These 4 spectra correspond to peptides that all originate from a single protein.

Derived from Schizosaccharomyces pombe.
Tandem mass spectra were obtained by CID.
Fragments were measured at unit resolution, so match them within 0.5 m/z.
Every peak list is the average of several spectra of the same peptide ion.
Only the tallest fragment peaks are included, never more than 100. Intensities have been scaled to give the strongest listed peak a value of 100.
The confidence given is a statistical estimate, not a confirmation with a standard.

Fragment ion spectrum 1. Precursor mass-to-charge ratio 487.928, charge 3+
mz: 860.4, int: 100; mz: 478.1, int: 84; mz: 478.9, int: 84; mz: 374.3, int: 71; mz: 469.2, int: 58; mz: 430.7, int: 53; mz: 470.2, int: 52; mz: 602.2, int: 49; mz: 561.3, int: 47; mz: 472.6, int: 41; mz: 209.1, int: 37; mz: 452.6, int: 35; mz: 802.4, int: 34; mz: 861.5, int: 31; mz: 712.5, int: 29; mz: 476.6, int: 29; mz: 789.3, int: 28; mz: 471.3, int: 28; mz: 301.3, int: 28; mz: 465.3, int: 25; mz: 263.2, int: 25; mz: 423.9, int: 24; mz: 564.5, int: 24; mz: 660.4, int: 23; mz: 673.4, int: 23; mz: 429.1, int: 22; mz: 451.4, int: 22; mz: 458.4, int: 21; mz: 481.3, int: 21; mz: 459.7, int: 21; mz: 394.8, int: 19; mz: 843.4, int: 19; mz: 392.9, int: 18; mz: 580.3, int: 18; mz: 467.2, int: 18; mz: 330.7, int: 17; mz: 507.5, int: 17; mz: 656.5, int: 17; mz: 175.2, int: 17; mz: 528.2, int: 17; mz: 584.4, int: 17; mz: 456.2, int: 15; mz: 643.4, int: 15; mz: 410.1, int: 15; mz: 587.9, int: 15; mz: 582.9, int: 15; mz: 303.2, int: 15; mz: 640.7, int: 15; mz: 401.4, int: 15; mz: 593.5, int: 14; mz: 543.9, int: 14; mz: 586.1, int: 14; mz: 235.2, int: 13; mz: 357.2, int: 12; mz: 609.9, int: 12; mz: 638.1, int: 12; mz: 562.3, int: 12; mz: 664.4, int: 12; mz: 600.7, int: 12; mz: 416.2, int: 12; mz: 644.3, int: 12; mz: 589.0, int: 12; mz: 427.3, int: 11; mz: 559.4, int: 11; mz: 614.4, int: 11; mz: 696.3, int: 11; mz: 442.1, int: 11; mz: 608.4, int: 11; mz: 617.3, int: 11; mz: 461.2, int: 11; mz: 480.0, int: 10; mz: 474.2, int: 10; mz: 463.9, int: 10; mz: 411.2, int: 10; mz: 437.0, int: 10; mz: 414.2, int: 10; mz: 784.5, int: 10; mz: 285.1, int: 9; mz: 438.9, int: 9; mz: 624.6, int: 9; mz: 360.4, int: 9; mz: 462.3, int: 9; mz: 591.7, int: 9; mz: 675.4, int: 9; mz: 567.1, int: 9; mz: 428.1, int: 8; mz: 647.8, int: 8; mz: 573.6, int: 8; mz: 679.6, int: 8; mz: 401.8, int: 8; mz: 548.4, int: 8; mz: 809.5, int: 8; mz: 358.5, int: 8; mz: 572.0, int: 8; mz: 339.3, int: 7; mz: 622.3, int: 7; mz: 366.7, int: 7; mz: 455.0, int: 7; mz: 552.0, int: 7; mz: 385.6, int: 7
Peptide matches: {"LYANVVEALDAQR": "99%"}
Assigned peaks:
860.4  b8
374.3  y3
430.7  b8^2
602.2  y5
561.3  b5
802.4  y7
861.5  b8 M+1
660.4  b6
673.4  y6
451.4  y8^2
580.3  b11^2
330.7  b6^2
175.2  y1
303.2  y2
593.5  y11^2
357.2  y3-17
562.3  b5 M+1
401.8  y7^2

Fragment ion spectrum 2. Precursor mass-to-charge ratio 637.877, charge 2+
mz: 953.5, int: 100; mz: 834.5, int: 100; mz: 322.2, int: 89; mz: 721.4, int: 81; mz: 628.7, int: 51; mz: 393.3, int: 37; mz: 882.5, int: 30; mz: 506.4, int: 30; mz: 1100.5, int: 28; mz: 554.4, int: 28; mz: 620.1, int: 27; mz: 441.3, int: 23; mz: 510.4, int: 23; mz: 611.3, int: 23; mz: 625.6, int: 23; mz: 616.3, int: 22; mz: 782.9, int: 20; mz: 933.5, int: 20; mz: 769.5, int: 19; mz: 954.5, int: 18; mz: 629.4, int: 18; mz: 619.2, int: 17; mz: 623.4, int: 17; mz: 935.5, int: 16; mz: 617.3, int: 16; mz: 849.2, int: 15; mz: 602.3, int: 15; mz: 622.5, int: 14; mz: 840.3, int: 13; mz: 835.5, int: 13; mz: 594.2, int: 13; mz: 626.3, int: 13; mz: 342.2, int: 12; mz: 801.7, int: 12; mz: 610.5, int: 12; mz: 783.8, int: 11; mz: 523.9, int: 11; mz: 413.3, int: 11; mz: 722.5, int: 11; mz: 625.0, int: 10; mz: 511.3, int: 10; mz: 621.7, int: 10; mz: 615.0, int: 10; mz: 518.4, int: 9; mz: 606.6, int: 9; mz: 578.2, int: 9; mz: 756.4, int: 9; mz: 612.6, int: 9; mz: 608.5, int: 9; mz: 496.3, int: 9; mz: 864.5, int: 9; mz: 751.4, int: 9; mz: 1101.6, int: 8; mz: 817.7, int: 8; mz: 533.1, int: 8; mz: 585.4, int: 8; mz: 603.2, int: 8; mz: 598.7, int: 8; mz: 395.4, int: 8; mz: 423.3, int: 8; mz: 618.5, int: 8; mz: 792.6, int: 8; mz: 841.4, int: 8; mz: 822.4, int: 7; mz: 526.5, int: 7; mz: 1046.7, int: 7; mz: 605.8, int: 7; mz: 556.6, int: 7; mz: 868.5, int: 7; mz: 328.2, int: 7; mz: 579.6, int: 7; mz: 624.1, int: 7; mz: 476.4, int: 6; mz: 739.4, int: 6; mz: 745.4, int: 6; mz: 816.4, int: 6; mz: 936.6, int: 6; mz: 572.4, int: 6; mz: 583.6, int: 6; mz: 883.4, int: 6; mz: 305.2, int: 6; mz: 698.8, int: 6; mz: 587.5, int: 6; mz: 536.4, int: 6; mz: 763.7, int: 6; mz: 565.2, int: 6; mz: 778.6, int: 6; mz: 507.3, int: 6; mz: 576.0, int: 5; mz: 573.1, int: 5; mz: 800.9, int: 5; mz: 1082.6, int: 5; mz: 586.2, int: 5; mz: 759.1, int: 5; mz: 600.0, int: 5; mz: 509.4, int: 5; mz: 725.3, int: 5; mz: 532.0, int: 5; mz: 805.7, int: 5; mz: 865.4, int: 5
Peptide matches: {"LDLVLSQIAFR": "99%"}
Assigned peaks:
953.5  b9
834.5  y7
322.2  y2
721.4  y6
628.7  prec-18^2
393.3  y3
882.5  b8
506.4  y4
554.4  b5
441.3  b4
933.5  y8
769.5  b7
954.5  b9 M+1
623.4  b6-18
935.5  b9-18
835.5  y7 M+1
342.2  b3
523.9  y9^2
413.3  a4
722.5  y6 M+1
864.5  b8-18
751.4  b7-18
423.3  b4-18
1046.7  y9
816.4  y7-18
883.4  b8 M+1
305.2  y2-17
536.4  b5-18
507.3  y4 M+1
1082.6  b10-18
865.4  b8-18 M+1

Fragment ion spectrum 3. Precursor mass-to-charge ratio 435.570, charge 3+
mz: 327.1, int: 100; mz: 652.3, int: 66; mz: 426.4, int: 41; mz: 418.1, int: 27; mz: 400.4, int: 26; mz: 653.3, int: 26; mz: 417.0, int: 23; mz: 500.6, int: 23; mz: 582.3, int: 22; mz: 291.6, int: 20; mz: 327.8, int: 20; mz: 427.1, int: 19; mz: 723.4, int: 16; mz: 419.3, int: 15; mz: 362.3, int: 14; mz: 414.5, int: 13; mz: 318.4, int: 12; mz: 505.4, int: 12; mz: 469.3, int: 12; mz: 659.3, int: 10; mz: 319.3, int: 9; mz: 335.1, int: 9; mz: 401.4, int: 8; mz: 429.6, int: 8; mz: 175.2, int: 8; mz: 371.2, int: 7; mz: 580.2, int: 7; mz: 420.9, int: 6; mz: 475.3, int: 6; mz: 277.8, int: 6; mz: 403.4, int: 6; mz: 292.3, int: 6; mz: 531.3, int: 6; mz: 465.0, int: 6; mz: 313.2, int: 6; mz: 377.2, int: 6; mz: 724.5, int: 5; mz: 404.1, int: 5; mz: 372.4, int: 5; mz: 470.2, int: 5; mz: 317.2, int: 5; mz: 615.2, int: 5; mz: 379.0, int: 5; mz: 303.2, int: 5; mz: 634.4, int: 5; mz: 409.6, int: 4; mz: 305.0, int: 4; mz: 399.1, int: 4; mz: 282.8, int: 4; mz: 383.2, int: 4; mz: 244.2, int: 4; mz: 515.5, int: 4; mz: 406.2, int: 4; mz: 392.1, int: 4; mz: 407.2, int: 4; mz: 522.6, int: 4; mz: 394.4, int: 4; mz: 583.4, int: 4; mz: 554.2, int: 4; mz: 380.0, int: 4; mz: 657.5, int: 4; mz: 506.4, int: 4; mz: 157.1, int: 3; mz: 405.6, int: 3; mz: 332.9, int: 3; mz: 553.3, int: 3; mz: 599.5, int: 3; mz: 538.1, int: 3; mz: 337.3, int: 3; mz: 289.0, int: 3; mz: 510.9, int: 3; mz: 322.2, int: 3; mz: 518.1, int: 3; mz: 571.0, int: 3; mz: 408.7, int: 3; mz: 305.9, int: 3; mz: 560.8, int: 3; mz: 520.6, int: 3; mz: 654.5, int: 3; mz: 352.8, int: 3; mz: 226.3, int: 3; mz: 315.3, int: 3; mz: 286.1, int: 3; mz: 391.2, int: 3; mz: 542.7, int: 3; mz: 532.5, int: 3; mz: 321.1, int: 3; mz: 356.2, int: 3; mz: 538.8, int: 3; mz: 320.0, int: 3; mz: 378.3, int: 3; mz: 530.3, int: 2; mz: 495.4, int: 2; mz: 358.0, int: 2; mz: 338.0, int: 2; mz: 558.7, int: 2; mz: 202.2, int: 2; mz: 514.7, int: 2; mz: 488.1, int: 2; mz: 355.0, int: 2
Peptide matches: {"SRPQLAFQTEK": "99%"}
Assigned peaks:
327.1  b6^2 or y5^2
652.3  y5
582.3  b5
291.6  b5^2
723.4  y6
362.3  y6^2
318.4  b6-18^2 or y5-17^2
505.4  y4
469.3  b4
313.2  a3
377.2  y3
724.5  y6 M+1
470.2  b4 M+1
244.2  b2
583.4  b5 M+1
506.4  y4 M+1

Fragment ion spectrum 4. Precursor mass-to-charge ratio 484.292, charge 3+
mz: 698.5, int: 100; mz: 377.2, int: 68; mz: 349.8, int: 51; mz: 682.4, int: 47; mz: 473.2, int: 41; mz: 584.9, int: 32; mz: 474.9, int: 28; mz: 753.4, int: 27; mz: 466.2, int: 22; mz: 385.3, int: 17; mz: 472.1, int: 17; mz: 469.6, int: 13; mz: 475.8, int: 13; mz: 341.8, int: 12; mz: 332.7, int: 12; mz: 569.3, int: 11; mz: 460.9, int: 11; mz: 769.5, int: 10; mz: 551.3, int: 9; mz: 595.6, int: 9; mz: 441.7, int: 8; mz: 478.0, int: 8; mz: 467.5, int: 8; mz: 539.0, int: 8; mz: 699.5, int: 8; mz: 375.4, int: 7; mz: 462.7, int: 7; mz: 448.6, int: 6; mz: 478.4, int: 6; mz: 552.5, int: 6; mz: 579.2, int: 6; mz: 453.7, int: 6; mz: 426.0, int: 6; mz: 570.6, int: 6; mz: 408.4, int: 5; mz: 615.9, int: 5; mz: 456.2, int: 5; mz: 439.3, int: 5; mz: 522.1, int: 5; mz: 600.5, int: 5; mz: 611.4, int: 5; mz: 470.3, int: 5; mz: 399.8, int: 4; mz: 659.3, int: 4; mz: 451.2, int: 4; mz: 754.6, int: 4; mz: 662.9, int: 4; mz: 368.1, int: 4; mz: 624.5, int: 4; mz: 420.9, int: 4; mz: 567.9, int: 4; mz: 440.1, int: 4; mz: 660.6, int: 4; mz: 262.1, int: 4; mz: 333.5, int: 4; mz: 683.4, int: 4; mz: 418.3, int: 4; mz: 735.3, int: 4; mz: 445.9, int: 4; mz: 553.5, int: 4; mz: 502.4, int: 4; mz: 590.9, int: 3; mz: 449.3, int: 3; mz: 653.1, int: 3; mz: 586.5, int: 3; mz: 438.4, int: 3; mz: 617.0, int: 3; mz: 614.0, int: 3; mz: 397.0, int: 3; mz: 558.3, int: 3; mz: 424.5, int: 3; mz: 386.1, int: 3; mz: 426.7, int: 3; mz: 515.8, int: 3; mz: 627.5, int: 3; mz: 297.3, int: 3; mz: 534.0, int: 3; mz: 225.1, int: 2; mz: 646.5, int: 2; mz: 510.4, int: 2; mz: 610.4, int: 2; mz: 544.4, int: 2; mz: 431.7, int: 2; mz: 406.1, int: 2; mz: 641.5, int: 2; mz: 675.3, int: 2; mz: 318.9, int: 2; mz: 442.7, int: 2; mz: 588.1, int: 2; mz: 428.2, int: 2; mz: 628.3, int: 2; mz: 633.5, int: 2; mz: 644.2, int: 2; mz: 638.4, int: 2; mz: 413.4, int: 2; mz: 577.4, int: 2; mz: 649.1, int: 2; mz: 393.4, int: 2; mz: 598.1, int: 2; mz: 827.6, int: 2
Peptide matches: {"RLDPSLAPILLDK": "99%"}
Assigned peaks:
698.5  y6
377.2  b7^2
349.8  y6^2
682.4  b6
473.2  b9-18^2
753.4  b7
385.3  b3 or y7^2
341.8  b6^2
332.7  b6-18^2
569.3  b5
769.5  y7
551.3  b5-18
595.6  b11^2
441.7  y8^2
699.5  y6 M+1
754.6  b7 M+1
262.1  y2
683.4  b6 M+1

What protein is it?
U3 small nucleolar RNA-associated protein 5 (utp5, Q9HE11).

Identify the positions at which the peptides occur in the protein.
SRPQLAFQTEK (5-15), LYANVVEALDAQR (30-42), RLDPSLAPILLDK (495-507), LDLVLSQIAFR (571-581).

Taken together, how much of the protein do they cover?
Coverage 7% (48/666 residues).